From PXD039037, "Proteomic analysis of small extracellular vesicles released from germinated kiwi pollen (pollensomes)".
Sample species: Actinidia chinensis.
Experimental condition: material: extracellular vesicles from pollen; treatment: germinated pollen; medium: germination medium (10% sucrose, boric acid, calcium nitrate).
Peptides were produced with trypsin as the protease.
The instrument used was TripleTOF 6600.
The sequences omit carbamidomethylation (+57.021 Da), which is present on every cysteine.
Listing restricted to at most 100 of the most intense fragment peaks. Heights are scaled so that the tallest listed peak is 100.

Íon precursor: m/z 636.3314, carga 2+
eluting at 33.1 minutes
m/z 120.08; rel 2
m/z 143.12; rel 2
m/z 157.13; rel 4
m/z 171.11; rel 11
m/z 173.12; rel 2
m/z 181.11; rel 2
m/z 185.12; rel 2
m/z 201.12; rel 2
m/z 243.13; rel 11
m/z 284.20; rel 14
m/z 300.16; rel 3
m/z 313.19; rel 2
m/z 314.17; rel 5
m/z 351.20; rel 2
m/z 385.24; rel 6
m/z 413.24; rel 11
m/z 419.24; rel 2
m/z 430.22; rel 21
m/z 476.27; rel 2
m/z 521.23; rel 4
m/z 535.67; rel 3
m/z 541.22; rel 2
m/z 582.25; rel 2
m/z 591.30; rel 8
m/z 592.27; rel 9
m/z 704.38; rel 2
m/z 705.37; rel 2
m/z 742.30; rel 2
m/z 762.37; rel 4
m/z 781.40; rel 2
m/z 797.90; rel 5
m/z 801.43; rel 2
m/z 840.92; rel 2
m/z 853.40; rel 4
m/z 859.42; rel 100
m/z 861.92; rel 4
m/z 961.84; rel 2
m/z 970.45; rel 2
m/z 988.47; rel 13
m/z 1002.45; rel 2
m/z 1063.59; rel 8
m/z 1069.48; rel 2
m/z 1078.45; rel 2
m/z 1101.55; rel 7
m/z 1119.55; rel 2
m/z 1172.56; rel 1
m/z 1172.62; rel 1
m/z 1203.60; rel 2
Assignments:
521.23,y3
592.27,y4
762.37,y6
859.42,y7
430.22,y7²⁺
988.47,y8
1101.55,y9
171.11,b2
284.20,b3
413.24,b4
970.45,y8-H2O
385.24,a4
243.13,LE internal
314.17,ALE internal
Candidate peptides: {"VALEPGIACWR": 0.99}
Molecular formula: C57H90N16O15S
Calculated mass: 1270.6492 Da
Cleavages seen: 6 of 10
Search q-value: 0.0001
Residues the ladder does not order: V1-A2, G6-I7, C9-R11